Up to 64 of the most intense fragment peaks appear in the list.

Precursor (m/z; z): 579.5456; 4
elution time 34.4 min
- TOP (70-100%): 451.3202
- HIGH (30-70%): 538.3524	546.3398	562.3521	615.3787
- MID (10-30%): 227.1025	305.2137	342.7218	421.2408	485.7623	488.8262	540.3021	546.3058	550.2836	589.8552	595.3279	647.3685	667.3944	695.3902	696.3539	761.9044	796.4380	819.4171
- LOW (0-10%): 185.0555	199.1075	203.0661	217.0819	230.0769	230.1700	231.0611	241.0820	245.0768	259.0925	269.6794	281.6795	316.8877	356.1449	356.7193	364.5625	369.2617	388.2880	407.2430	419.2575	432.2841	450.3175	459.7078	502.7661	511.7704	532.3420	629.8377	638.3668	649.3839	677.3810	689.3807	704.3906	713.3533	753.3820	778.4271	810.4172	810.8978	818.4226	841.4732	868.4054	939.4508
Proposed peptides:
  (+304.21)-K(+304.21)GS(+79.97)LDSDNDDEK(+304.21)	98%
Modified residues: a TMTpro tag on the N-terminus, a TMTpro tag on K1, phosphorylation on S3 and a TMTpro tag on K12
Formula: C75[13C]21H159N18[15N]6O38P
Calculated monoisotopic mass: 2314.1511 Da
Share of listed intensity explained: 52%
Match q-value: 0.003
Stretches of unproven order: G2-D5, S6-D7
Assigned peaks: int(DS-H2O) (185.0555), int(DS) (203.0661), int(DE-CO) (217.0819), int(DN) (230.0769), int(DD) (231.0611), int(DE) (245.0768), y(2)-H2O^2+ (281.6795), cleaved tag (305.2137), b(1)^2+ (369.2617), b(3)-H3PO4^2+ (432.2841), y(1) (451.3202), b(4)-H3PO4^2+ (488.8262), b(5)-H3PO4^2+ (546.3398), y(2)-H2O (562.3521), b(6)-H3PO4^2+ (589.8552), b(5)^2+ (595.3279), b(6)-H2O^2+ (629.8377), b(7)-H3PO4^2+ (647.3685), y(3)-H2O (677.3810), y(3) (695.3902), b(7)^2+ (696.3539), b(8)-H3PO4^2+ (704.3906), b(8)^2+ (753.3820), b(9)-H3PO4^2+ (761.9044), y(4) (810.4172), b(9)^2+ (810.8978), b(10)-H3PO4^2+ (819.4171), b(10)^2+ (868.4054)

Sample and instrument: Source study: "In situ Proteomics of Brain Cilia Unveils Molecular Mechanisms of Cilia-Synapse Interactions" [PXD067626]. Source organism: Mus musculus. Proteins were cut into peptides with trypsin. Dissociation method: HCD.